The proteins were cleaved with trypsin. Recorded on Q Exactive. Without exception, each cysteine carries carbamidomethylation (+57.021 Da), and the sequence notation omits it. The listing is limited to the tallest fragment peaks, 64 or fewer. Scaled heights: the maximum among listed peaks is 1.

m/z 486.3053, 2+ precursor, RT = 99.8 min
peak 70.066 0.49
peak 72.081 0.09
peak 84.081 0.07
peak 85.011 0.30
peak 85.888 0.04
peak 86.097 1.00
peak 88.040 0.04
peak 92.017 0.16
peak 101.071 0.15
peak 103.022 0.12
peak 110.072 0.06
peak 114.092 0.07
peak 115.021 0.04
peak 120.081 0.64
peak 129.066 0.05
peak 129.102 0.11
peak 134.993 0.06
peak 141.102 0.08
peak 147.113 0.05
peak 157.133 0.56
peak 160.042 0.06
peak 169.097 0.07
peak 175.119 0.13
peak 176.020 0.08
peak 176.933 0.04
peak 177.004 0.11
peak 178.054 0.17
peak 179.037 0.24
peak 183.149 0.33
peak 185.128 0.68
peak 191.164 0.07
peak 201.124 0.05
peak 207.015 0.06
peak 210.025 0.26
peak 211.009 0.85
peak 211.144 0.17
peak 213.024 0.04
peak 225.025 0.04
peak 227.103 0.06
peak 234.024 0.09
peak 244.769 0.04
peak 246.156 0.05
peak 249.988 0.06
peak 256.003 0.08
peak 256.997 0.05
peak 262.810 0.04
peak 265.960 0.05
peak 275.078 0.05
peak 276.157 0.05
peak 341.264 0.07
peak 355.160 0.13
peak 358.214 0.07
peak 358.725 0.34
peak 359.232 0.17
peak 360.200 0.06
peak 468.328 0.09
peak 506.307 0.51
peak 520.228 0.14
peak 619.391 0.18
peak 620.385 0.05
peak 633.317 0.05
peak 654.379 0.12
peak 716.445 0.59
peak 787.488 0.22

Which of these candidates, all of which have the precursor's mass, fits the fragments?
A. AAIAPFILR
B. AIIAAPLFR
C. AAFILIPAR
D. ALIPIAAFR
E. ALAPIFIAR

Which one? E, ALAPIFIAR. Tally of matched b and y ions: 3 for A, 3 for B, 2 for C, 3 for D and 8 for E.

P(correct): 99%
Matched peaks: imm. P (70.066), imm. L/I (86.097), imm. F (120.081), int(AP-CO) (141.102), a2 (157.133), int(AP) (169.097), y1 (175.119), int(PI-CO) (183.149), b2 (185.128), int(PI) (211.144), y2 (246.156), int(PIF) (358.214), y6²⁺ (358.725), y4 (506.307), y5 (619.391), y6 (716.445), y7 (787.488)